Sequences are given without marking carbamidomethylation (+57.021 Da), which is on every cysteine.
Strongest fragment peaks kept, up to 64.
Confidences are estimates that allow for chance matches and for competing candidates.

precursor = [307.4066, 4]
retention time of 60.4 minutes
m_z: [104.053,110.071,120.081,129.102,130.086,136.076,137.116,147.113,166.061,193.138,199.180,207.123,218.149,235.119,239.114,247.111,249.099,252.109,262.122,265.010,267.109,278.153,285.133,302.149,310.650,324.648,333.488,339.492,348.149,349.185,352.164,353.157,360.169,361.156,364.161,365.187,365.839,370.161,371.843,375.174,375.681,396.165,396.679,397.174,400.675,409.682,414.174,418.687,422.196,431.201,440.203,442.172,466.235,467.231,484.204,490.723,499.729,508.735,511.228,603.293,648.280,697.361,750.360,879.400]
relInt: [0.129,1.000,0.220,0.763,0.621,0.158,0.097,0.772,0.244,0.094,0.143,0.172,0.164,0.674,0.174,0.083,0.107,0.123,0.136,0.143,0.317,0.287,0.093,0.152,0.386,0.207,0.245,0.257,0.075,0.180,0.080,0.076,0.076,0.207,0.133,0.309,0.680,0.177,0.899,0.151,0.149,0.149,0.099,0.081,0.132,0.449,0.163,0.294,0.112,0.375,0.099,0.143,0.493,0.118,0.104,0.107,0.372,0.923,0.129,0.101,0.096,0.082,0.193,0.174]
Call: IPHEFHTSMK
Confidence: secure, 99%
PTMs: none
Formula: C55H83N15O15S
Monoisotopic mass: 1225.5914 Da
Precursor mass error: +4.8 ppm
Labelled peaks: y1 147.11, y2 278.15, y3 365.19, y4 466.24, y5 603.29, y5^2 302.15, y6 750.36, y6^2 375.68, y7 879.40, y7^2 440.20, y8^2 508.74, y8^3 339.49, y9^3 371.84, y1-H2O 129.10, y1-NH3 130.09, y7-H2O^2 431.20, y8-H2O^2 499.73, PH-CO internal 207.12, PH internal 235.12, HT internal 239.11, HE-H2O internal 249.10, HE internal 267.11, FH internal 285.13, PHE internal 364.16, HEF-H2O internal 396.17, HEF internal 414.17, PHEF internal 511.23, Imm-M 104.05, Imm-H 110.07, Imm-F 120.08

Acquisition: Material from Homo sapiens was analysed. Sample conditions: material: FFPE prostate tissue; extract: whole cell protein extract; method: super-SILAC spike-in, SAX fractionation, Q Exactive. Digestion was done with trypsin. Fragmentation was done with HCD.